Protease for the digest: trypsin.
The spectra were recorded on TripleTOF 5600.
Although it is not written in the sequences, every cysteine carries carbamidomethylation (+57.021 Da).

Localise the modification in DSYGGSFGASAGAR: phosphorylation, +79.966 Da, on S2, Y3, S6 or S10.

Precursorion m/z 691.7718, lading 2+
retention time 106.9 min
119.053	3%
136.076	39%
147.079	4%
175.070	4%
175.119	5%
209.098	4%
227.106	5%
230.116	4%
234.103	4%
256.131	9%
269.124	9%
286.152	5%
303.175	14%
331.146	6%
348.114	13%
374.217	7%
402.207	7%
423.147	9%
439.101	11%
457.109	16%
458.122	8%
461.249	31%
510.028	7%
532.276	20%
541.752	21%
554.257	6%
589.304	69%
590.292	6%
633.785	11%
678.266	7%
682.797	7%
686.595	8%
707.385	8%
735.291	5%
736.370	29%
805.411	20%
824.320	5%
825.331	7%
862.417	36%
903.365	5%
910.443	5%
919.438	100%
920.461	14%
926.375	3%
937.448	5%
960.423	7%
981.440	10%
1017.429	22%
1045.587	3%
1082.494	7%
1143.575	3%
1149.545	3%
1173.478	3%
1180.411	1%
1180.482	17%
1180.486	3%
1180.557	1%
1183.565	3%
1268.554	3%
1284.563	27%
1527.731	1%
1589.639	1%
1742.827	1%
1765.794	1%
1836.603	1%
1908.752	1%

The modification resides on S6; written in full, DSYGGS(ph)FGASAGAR. A modification at S6 accounts for b4 at 423.147, y9 at 903.365 and y11 at 1017.429, whereas one at Y3 does not. Supporting ion data: b4 at 423.147, y11 at 1017.429 and y12 at 1180.482. Fit: S6, not S2. Modification at S6 explains y5 at 461.249, y7 at 589.304 and y8 at 736.370; modification at S10 does not.

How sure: 0.99
Peak identities: 136.076 Y immonium, 175.070 a2, 175.119 y1, 286.152 y3-NH3, 303.175 y3, 348.114 b3-H2O, 374.217 y4, 423.147 b4, 461.249 y5, 532.276 y6, 541.752 y12-H3PO4++, 589.304 y7, 736.370 y8, 805.411 y9-H3PO4, 824.320 b9-H3PO4, 862.417 y10-H3PO4, 903.365 y9, 919.438 y11-H3PO4, 1017.429 y11, 1082.494 y12-H3PO4, 1180.482 y12